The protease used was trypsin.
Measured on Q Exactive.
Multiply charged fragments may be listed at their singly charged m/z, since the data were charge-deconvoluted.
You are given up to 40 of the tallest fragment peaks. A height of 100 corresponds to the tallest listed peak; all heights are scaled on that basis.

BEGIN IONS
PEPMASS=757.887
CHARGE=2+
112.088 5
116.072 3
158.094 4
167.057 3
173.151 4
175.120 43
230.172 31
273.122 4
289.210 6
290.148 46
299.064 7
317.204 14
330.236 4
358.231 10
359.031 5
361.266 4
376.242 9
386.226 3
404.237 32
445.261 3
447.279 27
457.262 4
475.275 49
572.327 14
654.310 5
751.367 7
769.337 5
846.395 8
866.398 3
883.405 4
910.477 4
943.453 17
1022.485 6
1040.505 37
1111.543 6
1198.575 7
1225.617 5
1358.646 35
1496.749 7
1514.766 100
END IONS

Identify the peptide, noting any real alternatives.
[+229.1629]-SSAPPPGSISDDR
Estimated probability: 99%

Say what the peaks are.
1514.766 → prec
475.275 → b3
290.148 → y2
175.120 → y1
1040.505 → y10
404.237 → b2
230.172 → cleaved tag
447.279 → a3
943.453 → y9
572.327 → b4
317.204 → b1
376.242 → a2
846.395 → y8
1198.575 → y12
1111.543 → y11
289.210 → a1
1022.485 → y10-H2O
112.088 → immonium R-NH3
1225.617 → b11
273.122 → y2-NH3
457.262 → b3-H2O
158.094 → y1-NH3
910.477 → b8
386.226 → b2-H2O

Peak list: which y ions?
y1, y2, y8, y9, y10, y11 and y12.